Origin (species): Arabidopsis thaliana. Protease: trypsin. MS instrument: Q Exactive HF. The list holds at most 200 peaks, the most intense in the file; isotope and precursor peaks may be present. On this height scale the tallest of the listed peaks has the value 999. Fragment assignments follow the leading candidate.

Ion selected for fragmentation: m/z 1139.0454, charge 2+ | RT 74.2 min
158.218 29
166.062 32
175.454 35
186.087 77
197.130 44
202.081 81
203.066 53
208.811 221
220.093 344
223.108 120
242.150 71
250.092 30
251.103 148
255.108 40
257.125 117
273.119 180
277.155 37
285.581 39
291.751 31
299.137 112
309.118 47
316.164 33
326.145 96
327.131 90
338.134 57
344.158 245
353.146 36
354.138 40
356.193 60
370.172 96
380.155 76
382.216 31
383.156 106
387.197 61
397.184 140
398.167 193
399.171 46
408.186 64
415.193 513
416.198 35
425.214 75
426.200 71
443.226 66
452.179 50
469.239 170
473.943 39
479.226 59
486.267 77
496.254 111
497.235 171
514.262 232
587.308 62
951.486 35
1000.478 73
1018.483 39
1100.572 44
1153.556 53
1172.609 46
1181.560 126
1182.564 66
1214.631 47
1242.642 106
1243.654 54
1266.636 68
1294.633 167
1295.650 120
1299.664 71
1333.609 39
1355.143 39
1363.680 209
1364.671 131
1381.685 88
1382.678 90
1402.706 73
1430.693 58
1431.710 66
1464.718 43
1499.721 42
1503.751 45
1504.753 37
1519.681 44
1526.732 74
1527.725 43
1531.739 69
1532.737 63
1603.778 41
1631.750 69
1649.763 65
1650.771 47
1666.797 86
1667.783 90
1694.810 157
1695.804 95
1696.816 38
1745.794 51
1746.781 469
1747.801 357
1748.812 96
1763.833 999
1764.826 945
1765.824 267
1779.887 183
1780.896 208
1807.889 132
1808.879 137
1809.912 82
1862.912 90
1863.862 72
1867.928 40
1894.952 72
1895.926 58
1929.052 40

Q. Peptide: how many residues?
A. A total of 21 residues.

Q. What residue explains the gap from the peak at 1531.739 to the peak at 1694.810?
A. Taking the difference yields 163.071, in agreement with tyrosine (Y), residue mass 163.063.

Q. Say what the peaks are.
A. 186.087 = NA internal, 197.130 = VP internal, 202.081 = y2-18, 203.066 = y2-17, 220.093 = y2, 223.108 = SY-28 internal, 242.150 = AAV internal, 251.103 = SY internal, 255.108 = b3-18, 257.125 = NAA internal, 273.119 = b3, 277.155 = YI internal, 316.164 = a4, 326.145 = b4-18, 327.131 = b4-17, 338.134 = SYS internal, 344.158 = b4, 356.193 = NAAV internal, 383.156 = y3, 387.197 = a5, 397.184 = b5-18, 398.167 = b5-17, 399.171 = b5-17 isotope, 415.193 = b5, 416.198 = b5 isotope, 452.179 = y4-18, 486.267 = a6, 496.254 = b6-18, 497.235 = b6-17, 514.262 = b6, 587.308 = PFWR internal, 1100.572 = b10, 1242.642 = b12, 1243.654 = b12 isotope, 1299.664 = b13, 1333.609 = y12, 1402.706 = a14, 1430.693 = b14, 1503.751 = a15, 1504.753 = a15 isotope, 1519.681 = y13, 1531.739 = b15, 1532.737 = b15 isotope, 1649.763 = y14-17, 1650.771 = y14-17 isotope, 1666.797 = y14, 1694.810 = b16, 1695.804 = b16 isotope, 1696.816 = b16 2nd isotope, 1745.794 = y15-18, 1746.781 = y15-17, 1763.833 = y15, 1764.826 = y15 isotope, 1765.824 = y15 2nd isotope, 1807.889 = b17, 1808.879 = b17 isotope, 1862.912 = y16, 1894.952 = b18

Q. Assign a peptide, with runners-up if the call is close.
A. ASNAAVPFWRAAGMTYISYSN 99%

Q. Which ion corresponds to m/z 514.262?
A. At m/z 514.262 the ion is b6, which denotes the first 6 residues (ASNAAV), charge 1+.